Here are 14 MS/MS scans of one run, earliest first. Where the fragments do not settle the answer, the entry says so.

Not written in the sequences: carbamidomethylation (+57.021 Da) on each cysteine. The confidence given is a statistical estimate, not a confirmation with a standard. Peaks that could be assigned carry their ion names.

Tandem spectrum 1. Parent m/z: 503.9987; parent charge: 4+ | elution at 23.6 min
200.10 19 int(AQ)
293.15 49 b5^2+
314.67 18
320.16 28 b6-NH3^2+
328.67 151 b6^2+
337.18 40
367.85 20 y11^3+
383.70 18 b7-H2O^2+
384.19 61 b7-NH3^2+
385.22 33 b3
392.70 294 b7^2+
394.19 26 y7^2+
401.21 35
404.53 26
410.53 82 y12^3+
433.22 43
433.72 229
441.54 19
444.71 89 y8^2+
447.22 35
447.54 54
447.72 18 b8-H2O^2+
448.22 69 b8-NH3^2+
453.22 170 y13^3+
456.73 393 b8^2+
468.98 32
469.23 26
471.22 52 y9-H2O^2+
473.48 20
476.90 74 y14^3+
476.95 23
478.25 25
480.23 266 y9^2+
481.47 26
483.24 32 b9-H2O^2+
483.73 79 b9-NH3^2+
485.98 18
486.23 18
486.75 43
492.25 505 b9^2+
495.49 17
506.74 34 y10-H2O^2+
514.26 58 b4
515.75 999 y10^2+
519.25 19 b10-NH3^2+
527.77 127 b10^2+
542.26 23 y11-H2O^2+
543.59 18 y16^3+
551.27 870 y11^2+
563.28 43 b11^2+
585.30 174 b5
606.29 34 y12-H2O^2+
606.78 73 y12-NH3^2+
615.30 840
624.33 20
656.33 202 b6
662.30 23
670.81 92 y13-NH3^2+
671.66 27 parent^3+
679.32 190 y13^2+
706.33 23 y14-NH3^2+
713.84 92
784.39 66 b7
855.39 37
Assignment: KQQEAAQQAAATTASEHSR, probability 99%
Calculated monoisotopic mass: 2011.9671 Da
Error: -0.7 ppm
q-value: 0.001
Source protein: Sodium channel protein type 1 subunit alpha (Scn1a, A2APX8)
Order not shown by the fragments: K1-Q3, T13-R19

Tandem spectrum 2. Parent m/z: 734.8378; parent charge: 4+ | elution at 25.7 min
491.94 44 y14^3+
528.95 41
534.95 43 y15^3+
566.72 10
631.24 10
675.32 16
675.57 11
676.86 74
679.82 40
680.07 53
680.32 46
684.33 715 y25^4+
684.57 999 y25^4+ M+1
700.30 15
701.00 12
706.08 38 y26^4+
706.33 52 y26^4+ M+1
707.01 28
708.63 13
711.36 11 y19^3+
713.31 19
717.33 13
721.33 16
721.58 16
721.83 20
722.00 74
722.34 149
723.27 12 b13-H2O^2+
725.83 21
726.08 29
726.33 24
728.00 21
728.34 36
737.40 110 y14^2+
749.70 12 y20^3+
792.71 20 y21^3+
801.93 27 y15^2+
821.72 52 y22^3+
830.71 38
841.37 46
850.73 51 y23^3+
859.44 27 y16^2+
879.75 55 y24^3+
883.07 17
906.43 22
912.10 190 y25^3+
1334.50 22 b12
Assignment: DSPSSSEDREEDEPSSRPVTSQTASKK, probability 90%
Calculated monoisotopic mass: 2935.3279 Da
Error: -2.0 ppm
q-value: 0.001
Source protein: Torsin-1A-interacting protein 1 (Tor1aip1, Q921T2)
Order not shown by the fragments: R9-E11, P14-K27

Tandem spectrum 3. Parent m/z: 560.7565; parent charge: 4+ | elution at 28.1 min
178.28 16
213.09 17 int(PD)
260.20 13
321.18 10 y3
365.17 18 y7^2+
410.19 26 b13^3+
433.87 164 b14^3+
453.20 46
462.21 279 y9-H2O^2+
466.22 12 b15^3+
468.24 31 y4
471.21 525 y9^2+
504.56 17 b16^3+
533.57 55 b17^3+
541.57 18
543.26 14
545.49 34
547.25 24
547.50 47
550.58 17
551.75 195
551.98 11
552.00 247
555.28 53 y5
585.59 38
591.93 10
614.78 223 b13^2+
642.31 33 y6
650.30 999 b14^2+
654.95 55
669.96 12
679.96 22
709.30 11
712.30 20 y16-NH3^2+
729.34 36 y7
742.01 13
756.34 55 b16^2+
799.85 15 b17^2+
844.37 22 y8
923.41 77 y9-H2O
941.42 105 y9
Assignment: KAEGEREGEGGAGAPDSSSFSSK, probability 90%
Calculated monoisotopic mass: 2238.9989 Da
Error: -0.9 ppm
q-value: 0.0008
Source protein: Microtubule-associated protein 1A (Map1a, Q9QYR6)
Order not shown by the fragments: K1-G13, S21-K23

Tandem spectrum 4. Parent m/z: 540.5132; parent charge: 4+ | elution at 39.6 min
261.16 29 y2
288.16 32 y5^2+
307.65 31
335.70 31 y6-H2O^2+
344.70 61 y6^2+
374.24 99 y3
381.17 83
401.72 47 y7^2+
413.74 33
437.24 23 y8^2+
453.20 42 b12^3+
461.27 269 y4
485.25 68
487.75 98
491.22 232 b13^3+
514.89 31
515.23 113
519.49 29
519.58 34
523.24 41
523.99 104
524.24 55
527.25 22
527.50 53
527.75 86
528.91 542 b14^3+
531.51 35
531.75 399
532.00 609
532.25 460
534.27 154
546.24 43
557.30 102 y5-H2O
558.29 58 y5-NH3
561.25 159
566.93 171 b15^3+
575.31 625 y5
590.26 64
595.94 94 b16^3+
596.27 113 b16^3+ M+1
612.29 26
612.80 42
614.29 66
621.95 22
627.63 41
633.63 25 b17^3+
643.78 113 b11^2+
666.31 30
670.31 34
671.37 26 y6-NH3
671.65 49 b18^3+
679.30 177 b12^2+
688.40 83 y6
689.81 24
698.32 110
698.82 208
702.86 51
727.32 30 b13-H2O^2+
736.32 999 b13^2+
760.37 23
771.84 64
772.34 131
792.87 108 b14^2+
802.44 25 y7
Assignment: M[Oxidation]PPRRDAM[Oxidation]PSDANLNSINK, probability 90%
Calculated monoisotopic mass: 2158.0259 Da
Error: -1.0 ppm
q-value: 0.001
Source protein: Protein phosphatase 3 catalytic subunit alpha (Ppp3ca, P63328)
Order not shown by the fragments: M1-D11

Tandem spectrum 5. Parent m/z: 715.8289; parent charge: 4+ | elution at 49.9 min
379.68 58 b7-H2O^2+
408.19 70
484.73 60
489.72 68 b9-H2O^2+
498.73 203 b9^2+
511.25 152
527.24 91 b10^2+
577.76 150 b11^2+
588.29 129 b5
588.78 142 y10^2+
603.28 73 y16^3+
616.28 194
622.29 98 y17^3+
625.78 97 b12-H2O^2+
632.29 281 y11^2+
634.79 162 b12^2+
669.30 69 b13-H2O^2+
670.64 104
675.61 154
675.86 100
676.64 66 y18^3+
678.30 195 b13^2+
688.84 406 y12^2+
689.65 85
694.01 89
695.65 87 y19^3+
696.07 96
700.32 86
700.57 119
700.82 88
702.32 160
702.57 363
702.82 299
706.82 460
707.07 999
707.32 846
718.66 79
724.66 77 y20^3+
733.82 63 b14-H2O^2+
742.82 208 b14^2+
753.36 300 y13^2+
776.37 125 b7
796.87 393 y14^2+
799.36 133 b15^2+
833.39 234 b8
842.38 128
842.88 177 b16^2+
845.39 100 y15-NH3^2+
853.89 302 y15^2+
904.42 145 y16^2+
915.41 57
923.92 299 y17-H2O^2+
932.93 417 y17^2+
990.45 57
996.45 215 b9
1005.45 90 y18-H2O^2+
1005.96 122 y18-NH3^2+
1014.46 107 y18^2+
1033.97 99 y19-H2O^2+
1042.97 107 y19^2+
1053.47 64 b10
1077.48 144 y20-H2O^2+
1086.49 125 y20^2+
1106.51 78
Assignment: RGPNYTSGYGTNSELSNPSETESERK, probability 90%
Calculated monoisotopic mass: 2859.2907 Da
Error: -1.5 ppm
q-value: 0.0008
Source protein: RNA-binding protein FXR1 (Fxr1, Q61584)
Order not shown by the fragments: R1-Y5, N17-K26

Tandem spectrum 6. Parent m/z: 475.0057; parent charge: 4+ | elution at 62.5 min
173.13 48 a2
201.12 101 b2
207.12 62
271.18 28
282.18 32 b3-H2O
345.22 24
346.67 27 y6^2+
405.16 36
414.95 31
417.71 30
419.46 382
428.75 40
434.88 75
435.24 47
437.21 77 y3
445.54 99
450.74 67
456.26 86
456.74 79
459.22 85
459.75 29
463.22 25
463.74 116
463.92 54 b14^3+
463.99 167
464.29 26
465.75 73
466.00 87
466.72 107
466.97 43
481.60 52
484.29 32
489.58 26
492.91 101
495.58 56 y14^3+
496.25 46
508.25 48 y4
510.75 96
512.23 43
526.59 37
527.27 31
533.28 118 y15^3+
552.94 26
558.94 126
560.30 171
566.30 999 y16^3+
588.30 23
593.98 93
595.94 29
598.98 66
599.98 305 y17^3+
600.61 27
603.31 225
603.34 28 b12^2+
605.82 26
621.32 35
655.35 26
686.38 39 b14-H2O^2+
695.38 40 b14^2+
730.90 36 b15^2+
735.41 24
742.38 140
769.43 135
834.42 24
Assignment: VTVLGHVQRGGTPSAFDR, probability 90%
Calculated monoisotopic mass: 1895.9966 Da
Error: -1.5 ppm
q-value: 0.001
Order not shown by the fragments: G5-T12, P13-S14, F16-R18

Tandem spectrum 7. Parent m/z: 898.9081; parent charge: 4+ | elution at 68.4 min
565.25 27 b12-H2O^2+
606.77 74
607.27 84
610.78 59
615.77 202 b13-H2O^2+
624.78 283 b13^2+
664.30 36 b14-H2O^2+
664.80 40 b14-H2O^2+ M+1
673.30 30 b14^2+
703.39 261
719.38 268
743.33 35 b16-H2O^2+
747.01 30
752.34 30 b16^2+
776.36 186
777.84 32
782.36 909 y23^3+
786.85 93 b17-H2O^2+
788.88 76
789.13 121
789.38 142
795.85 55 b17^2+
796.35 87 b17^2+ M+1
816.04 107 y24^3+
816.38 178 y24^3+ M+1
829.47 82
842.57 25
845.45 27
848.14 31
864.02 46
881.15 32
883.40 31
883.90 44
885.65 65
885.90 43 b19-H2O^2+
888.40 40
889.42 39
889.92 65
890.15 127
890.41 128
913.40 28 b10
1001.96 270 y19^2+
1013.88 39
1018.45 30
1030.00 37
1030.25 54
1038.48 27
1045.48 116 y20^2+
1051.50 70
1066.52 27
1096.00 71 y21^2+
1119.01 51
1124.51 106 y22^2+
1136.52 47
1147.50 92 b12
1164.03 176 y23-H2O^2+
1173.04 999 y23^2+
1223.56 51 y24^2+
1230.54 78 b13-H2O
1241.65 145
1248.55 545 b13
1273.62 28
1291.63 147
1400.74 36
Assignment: GEGSSSLHASSFTPGTSPTSVSSLDEDSDSSPSHKK, probability 60%

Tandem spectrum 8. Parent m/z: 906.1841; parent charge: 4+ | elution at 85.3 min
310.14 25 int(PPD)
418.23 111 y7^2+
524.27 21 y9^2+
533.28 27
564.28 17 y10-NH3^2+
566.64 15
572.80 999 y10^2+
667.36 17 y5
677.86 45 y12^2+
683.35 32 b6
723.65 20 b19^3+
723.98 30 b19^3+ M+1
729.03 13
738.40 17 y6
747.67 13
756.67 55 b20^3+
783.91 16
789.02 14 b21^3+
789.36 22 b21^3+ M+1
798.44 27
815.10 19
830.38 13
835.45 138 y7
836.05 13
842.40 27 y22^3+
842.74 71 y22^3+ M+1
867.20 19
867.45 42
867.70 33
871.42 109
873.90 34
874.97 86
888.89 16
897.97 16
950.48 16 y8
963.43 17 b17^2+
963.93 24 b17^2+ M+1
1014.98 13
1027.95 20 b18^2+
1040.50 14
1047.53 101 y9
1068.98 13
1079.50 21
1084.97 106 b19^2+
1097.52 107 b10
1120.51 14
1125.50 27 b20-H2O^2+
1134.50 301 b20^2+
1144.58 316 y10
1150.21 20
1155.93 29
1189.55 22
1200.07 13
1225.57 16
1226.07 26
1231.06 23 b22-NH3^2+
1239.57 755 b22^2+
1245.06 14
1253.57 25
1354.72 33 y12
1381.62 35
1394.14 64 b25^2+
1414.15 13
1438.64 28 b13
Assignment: NLSRPDGLEDPEDSREDENVPIPPDPANQHLR, probability 90%
Calculated monoisotopic mass: 3620.7091 Da
Error: -0.5 ppm
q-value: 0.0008
Source protein: Tax1-binding protein 1 homolog (Tax1bp1, Q3UKC1)
Order not shown by the fragments: N1-D6, G7-D10, P11-D13, S14-D17, N28-R32

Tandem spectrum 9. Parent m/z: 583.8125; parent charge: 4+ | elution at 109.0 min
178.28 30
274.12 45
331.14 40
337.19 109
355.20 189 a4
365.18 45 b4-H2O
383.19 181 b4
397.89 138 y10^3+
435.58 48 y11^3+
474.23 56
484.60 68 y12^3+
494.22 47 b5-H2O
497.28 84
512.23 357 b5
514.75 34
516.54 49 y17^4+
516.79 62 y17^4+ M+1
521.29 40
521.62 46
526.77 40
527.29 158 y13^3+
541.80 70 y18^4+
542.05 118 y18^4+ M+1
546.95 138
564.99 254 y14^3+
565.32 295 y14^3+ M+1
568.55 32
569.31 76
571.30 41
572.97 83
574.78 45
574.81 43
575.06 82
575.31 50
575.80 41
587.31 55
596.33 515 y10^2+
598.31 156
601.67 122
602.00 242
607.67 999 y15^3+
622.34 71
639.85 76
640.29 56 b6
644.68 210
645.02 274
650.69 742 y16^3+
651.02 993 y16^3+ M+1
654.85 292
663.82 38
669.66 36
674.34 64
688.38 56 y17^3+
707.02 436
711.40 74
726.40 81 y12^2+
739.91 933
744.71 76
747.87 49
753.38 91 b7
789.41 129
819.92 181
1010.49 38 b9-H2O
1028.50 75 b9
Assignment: [Gln->pyro-Glu]-QGTLEQLQFIPGHHLPQHLR, probability 90%
Calculated monoisotopic mass: 2331.2236 Da
Error: -1.2 ppm
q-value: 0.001
Source protein: Protein shisa-7 (Shisa7, Q8C3Q5)
Order not shown by the fragments: Q1-G2, P11-R20

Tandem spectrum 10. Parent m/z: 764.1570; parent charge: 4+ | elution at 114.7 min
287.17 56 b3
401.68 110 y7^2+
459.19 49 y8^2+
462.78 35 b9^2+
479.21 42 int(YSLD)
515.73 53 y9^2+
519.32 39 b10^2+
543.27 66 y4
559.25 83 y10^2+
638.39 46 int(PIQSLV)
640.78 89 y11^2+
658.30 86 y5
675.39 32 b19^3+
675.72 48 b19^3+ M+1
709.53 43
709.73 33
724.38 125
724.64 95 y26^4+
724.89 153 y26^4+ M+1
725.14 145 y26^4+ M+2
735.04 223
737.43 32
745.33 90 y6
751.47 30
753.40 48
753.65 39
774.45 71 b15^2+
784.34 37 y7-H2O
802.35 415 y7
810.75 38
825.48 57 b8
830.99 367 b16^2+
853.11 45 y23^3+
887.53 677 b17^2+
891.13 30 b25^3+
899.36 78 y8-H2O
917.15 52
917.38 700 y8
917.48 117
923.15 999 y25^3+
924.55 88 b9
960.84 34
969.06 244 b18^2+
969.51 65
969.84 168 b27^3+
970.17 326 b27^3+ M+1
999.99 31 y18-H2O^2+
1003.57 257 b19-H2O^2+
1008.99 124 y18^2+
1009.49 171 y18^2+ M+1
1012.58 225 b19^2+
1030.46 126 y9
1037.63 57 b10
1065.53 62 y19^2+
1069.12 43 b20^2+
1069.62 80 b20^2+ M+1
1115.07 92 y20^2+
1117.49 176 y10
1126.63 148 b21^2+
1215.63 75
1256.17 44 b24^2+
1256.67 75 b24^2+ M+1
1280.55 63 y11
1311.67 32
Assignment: TGKPIQSLVLPARGEIIYSLDGSDCVHK, probability 99%
Calculated monoisotopic mass: 3052.6016 Da
Error: -0.9 ppm
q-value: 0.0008
Source protein: NACHT and WD repeat domain-containing protein 2 (Nwd2, Q6P5U7)
Order not shown by the fragments: T1-G2, P4-I5, Q6-L8, P11-E15, V26-H27

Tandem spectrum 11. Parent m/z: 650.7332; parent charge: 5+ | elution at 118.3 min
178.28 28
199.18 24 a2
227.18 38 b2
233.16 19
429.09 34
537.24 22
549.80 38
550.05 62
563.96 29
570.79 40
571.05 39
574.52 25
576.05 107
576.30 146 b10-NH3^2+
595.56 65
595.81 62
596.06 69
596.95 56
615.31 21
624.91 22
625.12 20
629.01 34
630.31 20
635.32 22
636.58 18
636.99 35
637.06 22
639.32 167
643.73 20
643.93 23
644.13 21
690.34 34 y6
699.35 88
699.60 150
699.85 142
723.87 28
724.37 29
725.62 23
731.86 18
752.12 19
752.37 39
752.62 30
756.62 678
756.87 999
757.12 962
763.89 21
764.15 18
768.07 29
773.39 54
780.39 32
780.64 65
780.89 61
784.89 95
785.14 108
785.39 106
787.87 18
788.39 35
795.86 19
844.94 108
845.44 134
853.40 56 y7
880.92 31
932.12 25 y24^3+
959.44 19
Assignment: ILTQPHFM[Oxidation]ALLQTHDVVAHEVYSDEALR, probability 60%

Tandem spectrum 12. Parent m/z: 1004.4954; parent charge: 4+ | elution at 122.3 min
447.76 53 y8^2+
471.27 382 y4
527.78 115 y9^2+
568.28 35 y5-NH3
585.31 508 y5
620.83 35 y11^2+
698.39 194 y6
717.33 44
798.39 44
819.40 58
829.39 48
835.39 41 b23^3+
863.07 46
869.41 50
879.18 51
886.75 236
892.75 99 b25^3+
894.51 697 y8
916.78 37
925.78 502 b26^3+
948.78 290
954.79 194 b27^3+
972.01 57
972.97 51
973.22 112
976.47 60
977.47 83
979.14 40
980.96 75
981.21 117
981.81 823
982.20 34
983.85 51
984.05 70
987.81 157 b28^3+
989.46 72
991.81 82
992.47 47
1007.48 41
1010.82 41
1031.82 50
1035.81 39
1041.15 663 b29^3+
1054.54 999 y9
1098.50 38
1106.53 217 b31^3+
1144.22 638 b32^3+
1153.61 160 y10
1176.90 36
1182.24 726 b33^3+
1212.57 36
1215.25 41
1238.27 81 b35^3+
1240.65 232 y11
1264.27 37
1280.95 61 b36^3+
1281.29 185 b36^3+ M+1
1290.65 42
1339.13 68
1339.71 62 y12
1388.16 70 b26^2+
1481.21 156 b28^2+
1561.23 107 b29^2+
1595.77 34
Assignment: SSHNPM[Oxidation]EHPIRPCSSILDVGSSVTAVSVCPVLNPAQR, probability 90%
Calculated monoisotopic mass: 4013.9510 Da
Error: +0.4 ppm
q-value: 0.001
Source protein: Elongator complex protein 2 (Elp2, Q91WG4)
Order not shown by the fragments: S1-V23, T24-A25, P30-V31, P34-A35

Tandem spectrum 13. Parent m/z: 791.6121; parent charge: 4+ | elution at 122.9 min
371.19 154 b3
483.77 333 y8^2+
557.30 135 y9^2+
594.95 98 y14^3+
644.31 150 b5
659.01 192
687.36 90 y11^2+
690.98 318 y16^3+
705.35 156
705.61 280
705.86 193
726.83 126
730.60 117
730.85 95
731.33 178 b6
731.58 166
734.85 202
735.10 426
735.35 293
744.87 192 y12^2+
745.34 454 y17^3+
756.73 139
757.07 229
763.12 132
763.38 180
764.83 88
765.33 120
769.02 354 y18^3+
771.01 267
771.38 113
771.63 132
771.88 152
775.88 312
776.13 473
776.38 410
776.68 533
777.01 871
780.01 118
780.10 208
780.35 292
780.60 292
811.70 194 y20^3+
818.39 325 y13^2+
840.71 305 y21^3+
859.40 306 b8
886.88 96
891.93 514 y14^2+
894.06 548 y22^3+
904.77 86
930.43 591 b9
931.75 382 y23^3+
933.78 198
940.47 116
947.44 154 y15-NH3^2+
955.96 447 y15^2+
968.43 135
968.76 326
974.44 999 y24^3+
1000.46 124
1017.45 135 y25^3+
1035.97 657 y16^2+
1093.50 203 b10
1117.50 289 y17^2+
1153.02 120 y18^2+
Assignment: IEQLCSGAAYCQFM[Oxidation]DM[Oxidation]LFPGCVHLRK, probability 99%
Calculated monoisotopic mass: 3162.4218 Da
Error: -0.8 ppm
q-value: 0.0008
Source protein: Microtubule-associated protein RP/EB family member 3 (Mapre3, Q6PER3)
Order not shown by the fragments: G7-A8, M16-L17, P19-K26

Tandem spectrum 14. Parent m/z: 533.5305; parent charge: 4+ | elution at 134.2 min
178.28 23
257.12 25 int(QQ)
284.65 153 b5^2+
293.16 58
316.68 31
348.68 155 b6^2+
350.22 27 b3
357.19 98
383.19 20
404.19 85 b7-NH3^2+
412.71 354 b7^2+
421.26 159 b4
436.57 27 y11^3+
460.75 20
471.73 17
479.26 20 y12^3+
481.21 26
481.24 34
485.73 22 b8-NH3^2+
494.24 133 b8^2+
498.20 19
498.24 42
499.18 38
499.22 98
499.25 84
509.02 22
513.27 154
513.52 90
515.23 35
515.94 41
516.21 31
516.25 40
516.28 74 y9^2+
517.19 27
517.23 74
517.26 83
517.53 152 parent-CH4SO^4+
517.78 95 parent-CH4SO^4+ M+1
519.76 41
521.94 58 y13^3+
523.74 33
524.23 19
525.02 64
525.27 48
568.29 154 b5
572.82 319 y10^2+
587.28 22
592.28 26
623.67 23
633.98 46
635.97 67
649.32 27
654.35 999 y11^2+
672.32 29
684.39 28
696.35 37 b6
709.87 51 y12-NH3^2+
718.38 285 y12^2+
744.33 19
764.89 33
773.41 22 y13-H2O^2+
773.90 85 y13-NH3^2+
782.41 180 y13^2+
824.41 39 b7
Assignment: HLVAM[Oxidation]QQYLSELTGFLHK, probability 90%
Calculated monoisotopic mass: 2130.0932 Da
Error: -0.1 ppm
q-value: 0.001
Source protein: WD repeat and coiled-coil-containing protein (Wdcp, Q6NV72)
Order not shown by the fragments: H1-V3, S10-K18

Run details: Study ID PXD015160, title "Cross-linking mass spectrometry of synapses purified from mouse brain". The sample originates from Mus musculus. Cross-linking mass spectrometry of mouse hippocampal synaptosomes cross-linked with DSSO to map synaptic protein complexes. Three biologically independent replicates were analysed, each fractionated by strong cation exchange. Proteins were cut into peptides with trypsin. Measured on LTQ Orbitrap (CID).